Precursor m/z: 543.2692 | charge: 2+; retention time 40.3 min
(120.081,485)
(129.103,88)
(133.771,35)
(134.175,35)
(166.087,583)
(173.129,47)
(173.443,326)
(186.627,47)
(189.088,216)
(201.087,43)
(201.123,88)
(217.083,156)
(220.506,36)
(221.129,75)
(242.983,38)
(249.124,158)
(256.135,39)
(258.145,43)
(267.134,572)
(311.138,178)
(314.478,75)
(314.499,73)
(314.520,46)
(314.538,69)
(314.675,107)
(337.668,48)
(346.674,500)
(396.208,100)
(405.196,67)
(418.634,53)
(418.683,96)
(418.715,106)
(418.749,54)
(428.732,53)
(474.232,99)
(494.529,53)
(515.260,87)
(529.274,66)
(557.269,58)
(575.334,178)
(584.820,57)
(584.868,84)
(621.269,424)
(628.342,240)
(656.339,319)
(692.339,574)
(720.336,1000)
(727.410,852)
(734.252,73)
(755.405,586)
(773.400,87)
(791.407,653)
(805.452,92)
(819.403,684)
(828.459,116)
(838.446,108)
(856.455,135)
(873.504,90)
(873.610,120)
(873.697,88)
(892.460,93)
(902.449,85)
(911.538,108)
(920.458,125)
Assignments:
* 720.336 = b6
* 819.403 = b7
* 791.407 = a7
* 755.405 = b7-CH4SO
* 166.087 = y1
* 692.339 = a6
* 267.134 = y2
* 120.081 = immonium F
* 621.269 = b5
* 656.339 = b6-CH4SO
* 189.088 = a2
* 311.138 = b5++
* 249.124 = y2-H2O
* 217.083 = b2
* 856.455 = b8-CH4SO
* 920.458 = b8
* 474.232 = b4
* 892.460 = a8
* 902.449 = b8-H2O
* 405.196 = int TRM[+15.9949]
* 557.269 = b5-CH4SO
Peptide: SETRM[+15.9949]VVTF - almost certain
Intensity explained: 60% | Bond coverage: 6 of 8 | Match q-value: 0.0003

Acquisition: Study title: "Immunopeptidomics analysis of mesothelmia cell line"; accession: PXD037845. Taxonomy: Homo sapiens. Digestion enzyme: none used. The instrument was Orbitrap Fusion.